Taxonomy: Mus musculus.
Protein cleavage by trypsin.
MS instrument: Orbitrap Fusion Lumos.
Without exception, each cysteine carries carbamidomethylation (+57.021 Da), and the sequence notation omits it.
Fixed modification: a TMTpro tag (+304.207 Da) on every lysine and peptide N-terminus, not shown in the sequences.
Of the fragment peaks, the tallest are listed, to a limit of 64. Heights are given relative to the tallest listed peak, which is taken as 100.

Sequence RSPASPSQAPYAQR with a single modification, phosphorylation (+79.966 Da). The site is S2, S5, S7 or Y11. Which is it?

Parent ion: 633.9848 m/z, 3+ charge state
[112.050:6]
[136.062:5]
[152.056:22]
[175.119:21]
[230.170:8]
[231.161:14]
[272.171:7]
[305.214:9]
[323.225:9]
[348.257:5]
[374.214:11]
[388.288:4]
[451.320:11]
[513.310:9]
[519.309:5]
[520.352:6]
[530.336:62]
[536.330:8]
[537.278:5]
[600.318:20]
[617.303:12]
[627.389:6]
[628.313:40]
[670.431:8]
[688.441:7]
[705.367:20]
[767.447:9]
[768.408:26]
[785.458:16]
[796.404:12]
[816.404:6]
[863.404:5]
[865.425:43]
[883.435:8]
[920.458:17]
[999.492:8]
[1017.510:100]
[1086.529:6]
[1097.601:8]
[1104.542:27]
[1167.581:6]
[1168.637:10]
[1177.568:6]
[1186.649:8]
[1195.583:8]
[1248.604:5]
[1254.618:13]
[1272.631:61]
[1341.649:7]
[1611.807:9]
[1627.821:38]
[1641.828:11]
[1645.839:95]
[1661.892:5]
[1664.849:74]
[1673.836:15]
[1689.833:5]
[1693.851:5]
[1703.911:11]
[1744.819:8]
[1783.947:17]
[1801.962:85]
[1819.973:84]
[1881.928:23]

The modification must be on S2, not on S5, to fit b4 at 796.404, y10 at 1104.542 and y12 at 1272.631. Agreement with y9 at 1017.510, y10 at 1104.542 and y12 at 1272.631 is found for S2 but not for S7. A modification at S2 accounts for y9 at 1017.510, y10 at 1104.542 and y12 at 1272.631, whereas one at Y11 does not. The modification resides on S2; written in full, RS[Phospho]PASPSQAPYAQR.

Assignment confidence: very strong
Fragment assignments: 175.119 y1; 231.161 b1++; 305.214 intact tag; 374.214 y3; 530.336 b2-H3PO4; 537.278 y4; 600.318 a2; 617.303 y5-NH3; 627.389 b3-H3PO4; 628.313 b2; 705.367 y6; 768.408 a4; 785.458 b5-H3PO4; 796.404 b4; 816.404 y7-NH3; 865.425 b5-H2O; 883.435 b5; 920.458 y8; 999.492 y9-H2O; 1017.510 y9; 1086.529 y10-H2O; 1097.601 b8-H3PO4; 1104.542 y10; 1167.581 a8; 1168.637 b9-H3PO4; 1177.568 b8-H2O; 1195.583 b8; 1248.604 b9-H2O; 1254.618 y12-H2O; 1272.631 y12; 1341.649 y13-H3PO4